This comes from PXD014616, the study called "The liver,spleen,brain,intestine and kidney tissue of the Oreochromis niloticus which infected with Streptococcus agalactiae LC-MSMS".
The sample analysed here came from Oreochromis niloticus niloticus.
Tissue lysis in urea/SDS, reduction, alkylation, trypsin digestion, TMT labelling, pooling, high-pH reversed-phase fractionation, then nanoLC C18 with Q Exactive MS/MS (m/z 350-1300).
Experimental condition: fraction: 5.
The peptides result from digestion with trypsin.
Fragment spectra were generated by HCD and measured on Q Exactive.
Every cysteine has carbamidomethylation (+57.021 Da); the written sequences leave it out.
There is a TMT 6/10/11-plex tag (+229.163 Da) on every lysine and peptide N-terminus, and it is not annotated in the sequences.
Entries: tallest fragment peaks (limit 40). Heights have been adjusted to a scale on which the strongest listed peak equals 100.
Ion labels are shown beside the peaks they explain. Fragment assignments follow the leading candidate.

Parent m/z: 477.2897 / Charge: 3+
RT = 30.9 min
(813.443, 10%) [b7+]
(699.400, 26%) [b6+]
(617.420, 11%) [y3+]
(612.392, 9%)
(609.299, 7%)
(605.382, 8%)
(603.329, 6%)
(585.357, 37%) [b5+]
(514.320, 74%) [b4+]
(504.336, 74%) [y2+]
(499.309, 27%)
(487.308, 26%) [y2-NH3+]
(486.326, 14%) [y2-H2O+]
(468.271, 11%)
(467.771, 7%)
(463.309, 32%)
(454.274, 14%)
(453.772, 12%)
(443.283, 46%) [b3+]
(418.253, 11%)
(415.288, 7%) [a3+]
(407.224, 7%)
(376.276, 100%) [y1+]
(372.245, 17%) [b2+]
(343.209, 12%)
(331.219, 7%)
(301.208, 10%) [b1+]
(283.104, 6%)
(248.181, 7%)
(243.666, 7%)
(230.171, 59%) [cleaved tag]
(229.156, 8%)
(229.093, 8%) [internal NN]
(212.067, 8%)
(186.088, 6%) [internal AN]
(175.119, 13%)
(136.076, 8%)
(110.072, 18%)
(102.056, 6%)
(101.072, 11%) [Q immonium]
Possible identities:
1. AAAAANNLQK | 99%
Molecular formula: C56[13C]8H110N16[15N]2O18
Calculated mass: 1428.8455 Da
Precursor mass error: +1.3 ppm
Intensity explained: 68%
Cleavages seen: 9 of 9
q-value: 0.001
Precursor neutral mass: 1428.847 Da
Residues whose order the peaks leave open: none